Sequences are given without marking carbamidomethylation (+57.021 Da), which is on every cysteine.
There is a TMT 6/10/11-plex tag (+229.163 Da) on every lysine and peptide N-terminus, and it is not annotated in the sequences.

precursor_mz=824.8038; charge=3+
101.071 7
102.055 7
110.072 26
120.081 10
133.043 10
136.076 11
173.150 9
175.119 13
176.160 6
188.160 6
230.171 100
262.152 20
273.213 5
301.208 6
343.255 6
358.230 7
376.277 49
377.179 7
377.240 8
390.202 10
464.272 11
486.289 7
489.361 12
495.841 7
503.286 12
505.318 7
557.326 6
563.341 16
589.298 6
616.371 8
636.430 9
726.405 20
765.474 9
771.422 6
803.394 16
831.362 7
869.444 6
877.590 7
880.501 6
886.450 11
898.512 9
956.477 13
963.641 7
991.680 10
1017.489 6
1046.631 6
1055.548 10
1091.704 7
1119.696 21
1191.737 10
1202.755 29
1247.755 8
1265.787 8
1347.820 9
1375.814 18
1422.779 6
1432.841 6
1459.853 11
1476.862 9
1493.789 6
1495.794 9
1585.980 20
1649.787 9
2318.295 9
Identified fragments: 376.277 = y1; 877.590 = y4; 495.841 = y5++; 1202.755 = y7; 377.240 = b1; 464.272 = b2; 563.341 = b3; 726.405 = b4; 101.071 = imm(Q); 102.055 = imm(E); 120.081 = imm(F); 136.076 = imm(Y); 230.171 = intact tag
Possible identities:
1) FSVYVTESQPDLSGKK	0.99
Formula: C104[13C]12H185N22[15N]3O33 | Theoretical neutral mass: 2471.3880 Da | Mass error: +0.6 ppm | Bonds covered: 8 of 15 | Species: Homo sapiens | Order taken from the database: V5-Q9, P10-D11, S13-K15

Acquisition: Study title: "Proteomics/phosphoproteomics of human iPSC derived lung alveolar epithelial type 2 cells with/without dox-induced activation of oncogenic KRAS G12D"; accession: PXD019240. The sample was sourced from Homo sapiens. Conditions of this sample: strain: iPSC line with NKX2-1 GFP and SFTPC tdTomato reporters; material: iPSC-derived alveolar epithelial type 2 cells; genotype: doxycycline-inducible KRAS G12D in AAVS1; extract: whole proteome; tmt mix: doxycycline vs vehicle. Digested with trypsin. Data were collected on Q Exactive HF-X. These are deconvoluted peaks, so an ion of higher charge, the precursor included, can appear at its 1+ m/z.